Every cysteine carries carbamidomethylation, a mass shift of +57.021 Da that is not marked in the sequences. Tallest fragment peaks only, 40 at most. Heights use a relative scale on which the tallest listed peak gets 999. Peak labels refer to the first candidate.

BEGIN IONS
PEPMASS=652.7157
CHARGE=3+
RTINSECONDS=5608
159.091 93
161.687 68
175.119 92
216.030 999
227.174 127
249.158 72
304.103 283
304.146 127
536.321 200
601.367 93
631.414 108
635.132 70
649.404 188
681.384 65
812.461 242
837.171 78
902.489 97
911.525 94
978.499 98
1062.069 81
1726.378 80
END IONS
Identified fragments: y_1+ 175.12; y_4+ 536.32; b_5+ 631.41; y_5+ 649.40; y_6+ 812.46; y_7+ 911.53
Possible identities: {"KLYLIQGTQVYIFLTR": "90%"}
Elemental formula: C94H150N22O23; Calculated mass: 1955.1244 Da; Precursor error: +0.4 ppm; Explained intensity: 28%; Bonds covered: 6 of 15; Protein: Hemopexin (HPX, Q3SZV7); Position in protein: 310-325; Stretches of unproven order: K1-I5, Q6-Q9, F13-T15

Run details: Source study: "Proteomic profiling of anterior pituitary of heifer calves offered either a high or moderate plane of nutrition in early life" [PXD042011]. Taxon: Bos taurus. The study asks how an enhanced plane of nutrition in early life affects the anterior pituitary proteome of heifer calves. Calves were fed a high or moderate plane of nutrition from 3 to 21 weeks of age. Anterior pituitary tissue was then harvested for label-free proteomics. Sample details: material: anterior pituitary; treatment: high plane of nutrition; time: 21 weeks of age. The sample was digested using trypsin. MS2 spectra: HCD, acquired on Q Exactive HF.